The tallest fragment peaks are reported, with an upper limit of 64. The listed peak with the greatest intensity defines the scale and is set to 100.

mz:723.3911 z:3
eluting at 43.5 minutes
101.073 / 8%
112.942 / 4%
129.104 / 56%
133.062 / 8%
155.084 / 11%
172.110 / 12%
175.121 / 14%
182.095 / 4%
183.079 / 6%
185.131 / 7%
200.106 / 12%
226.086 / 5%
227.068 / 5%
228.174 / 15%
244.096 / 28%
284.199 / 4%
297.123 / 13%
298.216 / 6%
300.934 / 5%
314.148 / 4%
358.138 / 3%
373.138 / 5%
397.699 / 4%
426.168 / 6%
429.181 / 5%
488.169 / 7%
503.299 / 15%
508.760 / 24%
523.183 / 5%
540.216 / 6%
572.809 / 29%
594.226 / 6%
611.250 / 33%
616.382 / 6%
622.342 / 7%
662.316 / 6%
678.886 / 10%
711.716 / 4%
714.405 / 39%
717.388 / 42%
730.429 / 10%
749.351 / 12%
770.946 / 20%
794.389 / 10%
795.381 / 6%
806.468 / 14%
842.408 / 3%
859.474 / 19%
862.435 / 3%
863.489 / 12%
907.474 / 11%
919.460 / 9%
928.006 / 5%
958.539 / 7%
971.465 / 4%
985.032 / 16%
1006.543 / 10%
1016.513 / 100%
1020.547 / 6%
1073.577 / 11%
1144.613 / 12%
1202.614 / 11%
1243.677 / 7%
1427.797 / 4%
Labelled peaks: 175.121: y1 | 662.316: y6 | 749.351: y7 | 862.435: y8 | 919.460: y9 | 1016.513: y10 | 508.760: y10^2 | 1144.613: y11 | 572.809: y11^2 | 1243.677: y12 | 622.342: y12^2 | 678.886: y13^2 | 1427.797: y14 | 714.405: y14^2 | 770.946: y15^2 | 806.468: y16^2 | 863.489: y17^2 | 928.006: y18^2 | 985.032: y19^2 | 1020.547: y20^2 | 200.106: b2 | 314.148: b3 | 182.095: b2-H2O | 183.079: b2-NH3 | 297.123: b3-NH3 | 426.168: b4-NH3 | 540.216: b5-NH3 | 611.250: b6-NH3 | 794.389: b8-H2O | 907.474: b9-H2O | 1006.543: b10-H2O | 101.073: a1 | 172.110: a2 | 717.388: precursor-H2O^3 | 155.084: internal PG | 185.131: internal AI | 226.086: internal NE-H2O | 228.174: internal VK | 244.096: internal NE | 284.199: internal AIV | 298.216: internal IAI | 358.138: internal NEN | 429.181: internal ANEN
Best match: QANENAIAIVKPGISGSEVDR (99%)
Mods: none | Molecular formula: C91H154N28O33 | Theoretical neutral mass: 2167.1233 Da | Explained intensity: 75% | Bond coverage: 16 of 20 | Observed mass: 2167.151 Da

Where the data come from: The sample: material: bacterial cells; medium: meat simulation medium; time: exponential growth phase. The proteins were cleaved with trypsin. The instrument was Q Exactive HF-X, and the fragmentation method was HCD.